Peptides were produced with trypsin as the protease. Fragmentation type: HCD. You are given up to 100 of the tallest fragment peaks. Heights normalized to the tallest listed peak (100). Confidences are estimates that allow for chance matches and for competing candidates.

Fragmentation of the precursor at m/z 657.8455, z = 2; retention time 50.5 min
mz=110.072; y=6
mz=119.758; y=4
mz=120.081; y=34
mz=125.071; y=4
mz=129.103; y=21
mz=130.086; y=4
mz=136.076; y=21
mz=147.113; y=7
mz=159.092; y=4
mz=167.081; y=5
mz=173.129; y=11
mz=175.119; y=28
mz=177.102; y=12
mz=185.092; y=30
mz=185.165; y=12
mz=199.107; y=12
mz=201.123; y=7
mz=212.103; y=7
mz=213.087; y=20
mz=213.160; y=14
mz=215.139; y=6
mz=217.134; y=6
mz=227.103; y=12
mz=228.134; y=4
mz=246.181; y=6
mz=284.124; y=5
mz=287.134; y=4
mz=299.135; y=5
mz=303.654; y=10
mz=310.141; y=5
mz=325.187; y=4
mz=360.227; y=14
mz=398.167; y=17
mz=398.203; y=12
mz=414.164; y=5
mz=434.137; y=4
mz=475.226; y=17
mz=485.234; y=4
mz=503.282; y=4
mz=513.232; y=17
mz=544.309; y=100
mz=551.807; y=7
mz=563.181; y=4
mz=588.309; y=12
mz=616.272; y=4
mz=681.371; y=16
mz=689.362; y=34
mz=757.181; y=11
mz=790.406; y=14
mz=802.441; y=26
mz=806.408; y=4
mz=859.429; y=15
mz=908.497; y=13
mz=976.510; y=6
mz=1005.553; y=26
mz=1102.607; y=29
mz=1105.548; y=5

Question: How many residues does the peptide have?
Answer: Number of residues: 11.

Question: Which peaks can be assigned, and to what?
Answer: [(175.119, "y1 +R"), (681.371, "y5"), (908.497, "y7 +NL"), (1005.553, "y8 +P"), (503.282, "y8²⁺"), (1102.607, "y9 +P"), (551.807, "y9²⁺"), (213.087, "b2 +DP"), (310.141, "b3 +P"), (185.092, "a2"), (325.187, "internal PNL"), (120.081, "imm F"), (136.076, "imm Y")]

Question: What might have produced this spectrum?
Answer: DPPPNLPYFVR
Conf.: firm, 99%